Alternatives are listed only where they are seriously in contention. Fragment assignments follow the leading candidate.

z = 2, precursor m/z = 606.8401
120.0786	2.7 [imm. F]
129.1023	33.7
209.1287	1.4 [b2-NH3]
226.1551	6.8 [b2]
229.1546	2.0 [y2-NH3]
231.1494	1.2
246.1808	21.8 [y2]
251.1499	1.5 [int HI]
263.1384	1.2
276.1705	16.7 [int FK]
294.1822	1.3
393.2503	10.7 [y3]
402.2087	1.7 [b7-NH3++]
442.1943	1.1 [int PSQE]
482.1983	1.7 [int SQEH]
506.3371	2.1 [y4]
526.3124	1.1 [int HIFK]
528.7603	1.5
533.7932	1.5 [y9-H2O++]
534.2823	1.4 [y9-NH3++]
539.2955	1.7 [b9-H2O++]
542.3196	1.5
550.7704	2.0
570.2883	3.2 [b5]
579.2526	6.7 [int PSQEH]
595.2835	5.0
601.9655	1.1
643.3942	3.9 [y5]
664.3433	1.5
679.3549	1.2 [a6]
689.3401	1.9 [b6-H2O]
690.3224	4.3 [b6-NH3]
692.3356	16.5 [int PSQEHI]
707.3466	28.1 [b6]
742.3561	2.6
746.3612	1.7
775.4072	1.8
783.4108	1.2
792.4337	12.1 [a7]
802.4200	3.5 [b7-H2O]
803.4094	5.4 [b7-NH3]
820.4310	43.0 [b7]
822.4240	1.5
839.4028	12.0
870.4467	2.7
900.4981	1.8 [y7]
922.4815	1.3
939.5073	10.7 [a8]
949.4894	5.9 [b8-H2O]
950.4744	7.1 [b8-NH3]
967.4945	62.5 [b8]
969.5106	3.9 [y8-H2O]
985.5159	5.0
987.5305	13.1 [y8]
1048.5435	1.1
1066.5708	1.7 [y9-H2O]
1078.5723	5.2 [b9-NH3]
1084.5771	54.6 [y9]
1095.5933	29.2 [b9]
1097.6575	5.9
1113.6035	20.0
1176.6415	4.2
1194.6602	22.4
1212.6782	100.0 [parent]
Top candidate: KPSQEHIFKV - 99%
Mods: none
Chemical formula: C56H89N15O15
Precursor mass error: -0.5 ppm
Intensity explained: 79%
From protein: Integrin alpha-X (ITGAX, P20702)
Protein's organism: Homo sapiens
Observed mass: 1211.666 Da
Order taken from the database: Q4-E5

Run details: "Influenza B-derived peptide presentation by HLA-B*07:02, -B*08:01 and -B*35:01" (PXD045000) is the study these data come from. Organism(s): Homo sapiens. Digestion protocol: none (no protease). The peptides were measured on Q Exactive.